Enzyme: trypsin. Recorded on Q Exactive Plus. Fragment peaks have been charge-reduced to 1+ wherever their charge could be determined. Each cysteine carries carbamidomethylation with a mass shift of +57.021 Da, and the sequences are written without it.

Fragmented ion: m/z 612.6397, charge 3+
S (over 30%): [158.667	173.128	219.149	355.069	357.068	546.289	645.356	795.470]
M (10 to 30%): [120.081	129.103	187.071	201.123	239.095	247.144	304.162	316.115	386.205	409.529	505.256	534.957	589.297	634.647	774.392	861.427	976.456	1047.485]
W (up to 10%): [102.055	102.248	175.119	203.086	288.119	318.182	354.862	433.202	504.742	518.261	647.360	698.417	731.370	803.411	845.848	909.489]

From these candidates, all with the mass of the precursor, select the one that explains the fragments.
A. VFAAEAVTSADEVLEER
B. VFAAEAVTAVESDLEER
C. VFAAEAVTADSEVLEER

C - VFAAEAVTADSEVLEER. Looking at matched b and y ions, we get 11 for A, 10 for B and 13 for C.

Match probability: 99%
Fragment annotation:
- y1+, 175.119
- y2+, 304.162
- y3+, 433.202
- y4+, 546.289
- y5+, 645.356
- y6+, 774.392
- y7+, 861.427
- y8+, 976.456
- y9+, 1047.485
- b2+, 247.144
- b3+, 318.182
- b5+, 518.261
- b6+, 589.297
- a2+, 219.149
- int(TAD), 288.119
- immonium E, 102.055
- immonium F, 120.081